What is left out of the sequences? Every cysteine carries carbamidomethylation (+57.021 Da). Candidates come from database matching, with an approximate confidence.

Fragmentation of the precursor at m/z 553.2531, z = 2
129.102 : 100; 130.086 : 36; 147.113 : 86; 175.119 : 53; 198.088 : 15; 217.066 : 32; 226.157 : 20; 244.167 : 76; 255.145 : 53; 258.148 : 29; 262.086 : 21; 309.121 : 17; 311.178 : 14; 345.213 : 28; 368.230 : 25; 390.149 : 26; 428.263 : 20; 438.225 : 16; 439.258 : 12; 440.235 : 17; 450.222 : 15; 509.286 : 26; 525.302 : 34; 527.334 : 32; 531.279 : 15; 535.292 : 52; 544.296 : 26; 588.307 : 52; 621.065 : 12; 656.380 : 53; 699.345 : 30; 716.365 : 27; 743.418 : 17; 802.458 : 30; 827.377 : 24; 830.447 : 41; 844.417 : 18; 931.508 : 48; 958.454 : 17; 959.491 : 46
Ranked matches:
  M(+15.99)NQQGADTPK [99%]
Mods: oxidation on M1
Molecular formula: C43H72N14O18S
Monoisotopic mass: 1104.4870 Da
Mass error: +4.2 ppm
Explained intensity: 41%
Cleavages seen: 8 of 9
Species: Mus musculus
Precursor neutral mass: 1104.492 Da
Peak annotations:
129.102 : 100 y(1)-18; 130.086 : 36 y(1)-17; 147.113 : 86 y(1); 175.119 : 53 unassigned; 198.088 : 15 b(2)-64; 217.066 : 32 unassigned; 226.157 : 20 y(2)-18; 244.167 : 76 y(2); 255.145 : 53 unassigned; 258.148 : 29 unassigned; 262.086 : 21 b(2); 309.121 : 17 unassigned; 311.178 : 14 unassigned; 345.213 : 28 y(3); 368.230 : 25 unassigned; 390.149 : 26 b(3); 428.263 : 20 unassigned; 438.225 : 16 unassigned; 439.258 : 12 unassigned; 440.235 : 17 unassigned; 450.222 : 15 unassigned; 509.286 : 26 unassigned; 525.302 : 34 unassigned; 527.334 : 32 unassigned; 531.279 : 15 y(5); 535.292 : 52 unassigned; 544.296 : 26 unassigned; 588.307 : 52 y(6); 621.065 : 12 unassigned; 656.380 : 53 unassigned; 699.345 : 30 unassigned; 716.365 : 27 y(7); 743.418 : 17 unassigned; 802.458 : 30 unassigned; 827.377 : 24 unassigned; 830.447 : 41 unassigned; 844.417 : 18 y(8); 931.508 : 48 unassigned; 958.454 : 17 y(9); 959.491 : 46 unassigned

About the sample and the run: Origin (species): Mus musculus. Conditions of this sample: material: liver; extract: carbamyl-lysine peptide immunoenrichment. Protease for the digest: trypsin. The peptide ions were fragmented by HCD; the mass spectrometer was Orbitrap Fusion Lumos.